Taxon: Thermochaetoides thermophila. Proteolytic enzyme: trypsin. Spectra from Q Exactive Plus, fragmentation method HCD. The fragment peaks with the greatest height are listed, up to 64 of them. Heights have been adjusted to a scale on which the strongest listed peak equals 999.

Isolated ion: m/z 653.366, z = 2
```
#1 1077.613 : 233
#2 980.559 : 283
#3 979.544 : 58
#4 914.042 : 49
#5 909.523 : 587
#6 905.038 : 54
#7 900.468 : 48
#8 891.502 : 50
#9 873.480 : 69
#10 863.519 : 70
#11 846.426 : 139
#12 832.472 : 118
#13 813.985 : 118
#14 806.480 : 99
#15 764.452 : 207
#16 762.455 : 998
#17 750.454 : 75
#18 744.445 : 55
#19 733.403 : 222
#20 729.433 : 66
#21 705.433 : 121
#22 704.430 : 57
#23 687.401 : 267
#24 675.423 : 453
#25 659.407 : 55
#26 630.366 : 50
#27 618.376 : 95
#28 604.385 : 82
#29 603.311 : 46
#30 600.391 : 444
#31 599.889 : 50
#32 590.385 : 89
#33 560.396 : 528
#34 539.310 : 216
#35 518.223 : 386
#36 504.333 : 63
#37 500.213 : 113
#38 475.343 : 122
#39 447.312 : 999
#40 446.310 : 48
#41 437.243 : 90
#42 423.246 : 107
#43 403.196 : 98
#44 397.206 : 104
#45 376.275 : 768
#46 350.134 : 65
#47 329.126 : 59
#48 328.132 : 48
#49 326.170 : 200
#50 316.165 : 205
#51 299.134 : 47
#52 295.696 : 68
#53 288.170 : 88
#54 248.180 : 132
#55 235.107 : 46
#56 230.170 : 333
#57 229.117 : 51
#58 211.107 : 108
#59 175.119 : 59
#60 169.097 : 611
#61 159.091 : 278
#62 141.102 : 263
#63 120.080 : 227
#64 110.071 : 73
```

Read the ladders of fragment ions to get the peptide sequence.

At charge 2+, a precursor m/z of 653.366 gives a neutral mass of 1304.717 Da.

In the y series, reading runs from the C-terminus and begins at water plus a proton (19.018):
y1 376.275: +357.257 = K(+229.16)
y2 447.312: +71.037 = A
y3 560.396: +113.084 = L/I
y4 675.423: +115.027 = D
y5 762.455: +87.032 = S
y6 909.523: +147.068 = F
y7 980.559: +71.036 = A
y8 1077.613: +97.054 = P
Difference between MH+ and the last y ion: 228.11 = a gap (could be D + L/I, or E + V, or M + P, in either order)

From a start of one proton (1.007), the b ions read from the N-terminal end:
b2 229.117: +228.110 = a gap (could be D + L/I, or E + V, or M + P, in either order)
b3 326.170: +97.053 = P
b4 397.206: +71.036 = A

So far the sequence reads [gap 228.110]PAFSDLAK[TMT6plex], with masses in place of the unread parts. L is written for L/I.

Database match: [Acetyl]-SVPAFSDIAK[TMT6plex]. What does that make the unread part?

- [Acetyl]-SV: calculated 228.111, observed 228.110
Peptide mass: 1304.718 Da (calculated).

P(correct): 99%
Explained peaks:
- y1, 376.275
- y2, 447.312
- y3, 560.396
- y4, 675.423
- y5, 762.455
- y6, 909.523
- y7, 980.559
- y8, 1077.613
- y8++, 539.310
- b2, 229.117
- b3, 326.170
- b4, 397.206
- y5-H2O, 744.445
- b2-H2O, 211.107
- int(PA-CO), 141.102
- int(PA), 169.097
- int(FS), 235.107
- int(PAF), 316.165
- int(FSD), 350.134
- int(PAFS), 403.196
- int(PAFSD), 518.223
- F immonium, 120.080
- intact tag, 230.170